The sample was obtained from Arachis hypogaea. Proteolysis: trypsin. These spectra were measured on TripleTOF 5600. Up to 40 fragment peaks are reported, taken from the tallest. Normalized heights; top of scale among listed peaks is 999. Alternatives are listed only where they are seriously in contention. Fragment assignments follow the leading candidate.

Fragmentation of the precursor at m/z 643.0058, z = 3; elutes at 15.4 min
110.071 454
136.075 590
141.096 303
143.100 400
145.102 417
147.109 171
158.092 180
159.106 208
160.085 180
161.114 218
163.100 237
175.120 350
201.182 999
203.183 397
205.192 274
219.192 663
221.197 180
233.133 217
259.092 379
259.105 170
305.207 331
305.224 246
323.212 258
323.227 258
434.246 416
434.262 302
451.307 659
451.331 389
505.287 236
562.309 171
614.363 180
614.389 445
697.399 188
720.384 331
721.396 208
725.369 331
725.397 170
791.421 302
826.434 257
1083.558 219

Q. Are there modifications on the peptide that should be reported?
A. Yes, the peptide bears an iTRAQ 8-plex tag on the N-terminus and an iTRAQ 8-plex tag on K11.

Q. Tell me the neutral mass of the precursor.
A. 1925.996 Da, from (m/z − 1.00728) × 3.

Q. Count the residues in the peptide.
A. It has 11 residues.

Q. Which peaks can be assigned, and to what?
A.
| m/z | ion |
|---|---|
| 614.389 | y2 +YK(+304.21) |
| 434.262 | b1 +(+304.21)-E |
| 505.287 | b2 +A |
| 562.309 | b3 +G |
| 725.369 | b4 +Y |
| 826.434 | b5 +T |
| 136.075 | immonium Y |

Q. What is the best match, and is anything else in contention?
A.
1) (+304.21)-EAGYTEQMVYK(+304.21) (prob. 98%)

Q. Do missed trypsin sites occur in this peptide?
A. Missed cleavages: none.

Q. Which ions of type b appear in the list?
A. b1, b2, b3, b4 and b5.

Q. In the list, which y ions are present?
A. y2.